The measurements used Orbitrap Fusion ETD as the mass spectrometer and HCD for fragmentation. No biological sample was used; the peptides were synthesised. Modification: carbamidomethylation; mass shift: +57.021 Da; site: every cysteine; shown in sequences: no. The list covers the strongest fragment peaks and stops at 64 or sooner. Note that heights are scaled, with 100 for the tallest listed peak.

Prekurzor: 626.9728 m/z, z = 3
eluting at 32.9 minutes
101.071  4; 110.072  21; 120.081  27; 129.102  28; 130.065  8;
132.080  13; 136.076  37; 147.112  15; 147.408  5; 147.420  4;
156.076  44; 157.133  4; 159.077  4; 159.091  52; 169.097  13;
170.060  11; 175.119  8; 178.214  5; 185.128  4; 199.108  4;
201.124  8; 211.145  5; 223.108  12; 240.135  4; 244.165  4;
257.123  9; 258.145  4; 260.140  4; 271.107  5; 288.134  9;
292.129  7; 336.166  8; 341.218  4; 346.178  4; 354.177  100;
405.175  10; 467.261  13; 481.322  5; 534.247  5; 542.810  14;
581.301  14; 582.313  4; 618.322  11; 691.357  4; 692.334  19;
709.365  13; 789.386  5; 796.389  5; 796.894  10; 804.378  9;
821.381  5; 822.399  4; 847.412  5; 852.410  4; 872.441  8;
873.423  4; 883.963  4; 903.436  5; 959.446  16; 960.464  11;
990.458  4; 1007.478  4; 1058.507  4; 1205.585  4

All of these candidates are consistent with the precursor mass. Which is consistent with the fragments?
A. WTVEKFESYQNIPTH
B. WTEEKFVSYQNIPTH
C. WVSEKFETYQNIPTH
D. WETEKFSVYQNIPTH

B, WTEEKFVSYQNIPTH.

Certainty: very high
Fragment assignments: y3 at 354.18, immonium W at 159.09, y1 at 156.08, immonium Y at 136.08, immonium F at 120.08, immonium H at 110.07, y6-NH3 at 692.33, y8 at 959.45, y5 at 581.30, y6 at 709.37, y4 at 467.26, y8 isotope at 960.46, b2 at 288.13, y2 at 257.12, y3-H2O at 336.17, int(YQ) at 292.13, b7-NH3 at 903.44, b6 at 821.38, int(IP) at 211.15, int(EEKF) at 534.25, y13²⁺ at 796.39, a2 at 260.14, b8-NH3 at 990.46, immonium Q at 101.07, y6-H2O at 691.36, int(EK-H2O) at 240.14, int(PT) at 199.11, y9 at 1058.51, y10 at 1205.59, y6-H2O²⁺ at 346.18, int(EK) at 258.15, y5 isotope at 582.31, b8 at 1007.48